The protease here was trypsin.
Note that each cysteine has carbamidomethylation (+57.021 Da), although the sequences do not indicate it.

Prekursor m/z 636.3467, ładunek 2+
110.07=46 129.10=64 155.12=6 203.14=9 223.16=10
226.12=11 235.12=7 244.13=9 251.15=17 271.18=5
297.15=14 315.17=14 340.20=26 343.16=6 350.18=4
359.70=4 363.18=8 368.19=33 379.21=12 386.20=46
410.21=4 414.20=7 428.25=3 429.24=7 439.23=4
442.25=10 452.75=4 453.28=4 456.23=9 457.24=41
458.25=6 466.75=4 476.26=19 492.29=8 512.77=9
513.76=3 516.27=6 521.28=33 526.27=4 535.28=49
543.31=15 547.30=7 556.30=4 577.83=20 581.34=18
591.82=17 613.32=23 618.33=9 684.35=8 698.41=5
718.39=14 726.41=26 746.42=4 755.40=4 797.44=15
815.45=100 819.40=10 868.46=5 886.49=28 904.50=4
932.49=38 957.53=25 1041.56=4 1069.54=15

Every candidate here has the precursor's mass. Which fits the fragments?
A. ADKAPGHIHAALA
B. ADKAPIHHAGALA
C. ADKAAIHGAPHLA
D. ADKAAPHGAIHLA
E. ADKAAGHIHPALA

D

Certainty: near certain, 99%
Ion assignments: 110.07: Imm-H; 203.14: y2+; 223.16: int IH-CO; 235.12: int PH; 244.13: int DK; 251.15: int IH; 271.18: int KAA; 297.15: b3-H2O+; 315.17: b3+; 340.20: y3+; 359.70: y7++; 363.18: int APHG; 368.19: b4-H2O+; 379.21: int HGAI; 386.20: b4+; 410.21: b9++; 429.24: a5+; 439.23: b5-H2O+; 453.28: y4+; 457.24: b5+; 466.75: b10++; 476.26: int PHGAI; 526.27: b11-H2O++; 535.28: b11++; 543.31: y11++; 581.34: y6+; 591.82: b12++; 613.32: int PHGAIH; 718.39: y7+; 815.45: y8+; 819.40: b9+; 886.49: y9+; 904.50: a10+; 932.49: b10+; 957.53: y10+